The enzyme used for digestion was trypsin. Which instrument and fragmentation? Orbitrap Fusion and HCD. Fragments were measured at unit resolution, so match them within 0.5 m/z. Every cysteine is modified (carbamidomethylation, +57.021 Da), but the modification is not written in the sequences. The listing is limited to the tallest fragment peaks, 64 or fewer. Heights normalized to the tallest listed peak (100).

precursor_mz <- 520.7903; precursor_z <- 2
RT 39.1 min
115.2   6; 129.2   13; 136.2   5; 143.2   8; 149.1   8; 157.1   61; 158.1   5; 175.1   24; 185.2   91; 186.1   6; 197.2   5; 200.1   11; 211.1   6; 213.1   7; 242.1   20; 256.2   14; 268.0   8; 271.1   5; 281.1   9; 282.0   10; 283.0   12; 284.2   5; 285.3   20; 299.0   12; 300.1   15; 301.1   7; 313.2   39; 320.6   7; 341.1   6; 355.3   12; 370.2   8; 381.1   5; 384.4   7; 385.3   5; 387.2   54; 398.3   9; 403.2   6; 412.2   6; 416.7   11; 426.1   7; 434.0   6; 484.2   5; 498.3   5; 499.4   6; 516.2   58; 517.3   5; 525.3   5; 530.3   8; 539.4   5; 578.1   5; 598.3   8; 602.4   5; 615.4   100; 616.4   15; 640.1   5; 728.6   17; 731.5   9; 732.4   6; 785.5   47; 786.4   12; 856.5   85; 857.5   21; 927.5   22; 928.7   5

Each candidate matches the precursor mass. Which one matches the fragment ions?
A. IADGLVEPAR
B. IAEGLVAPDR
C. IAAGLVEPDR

C, that is, IAAGLVEPDR. Match counts for b and y ions: 5 for A, 6 for B and 13 for C.

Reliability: confident
Ion assignments:
* 157.1 = a_2 or y_1-H2O
* 175.1 = y_1
* 185.2 = b_2
* 256.2 = b_3
* 285.3 = a_4
* 313.2 = b_4
* 370.2 = y_3-NH3
* 387.2 = y_3
* 398.3 = a_5
* 498.3 = y_4-H2O
* 516.2 = y_4
* 517.3 = y_4 isotope
* 525.3 = b_6
* 598.3 = y_5-NH3
* 615.4 = y_5
* 616.4 = y_5 isotope
* 728.6 = y_6
* 785.5 = y_7
* 786.4 = y_7 isotope
* 856.5 = y_8
* 857.5 = y_8 isotope
* 927.5 = y_9
* 928.7 = y_9 isotope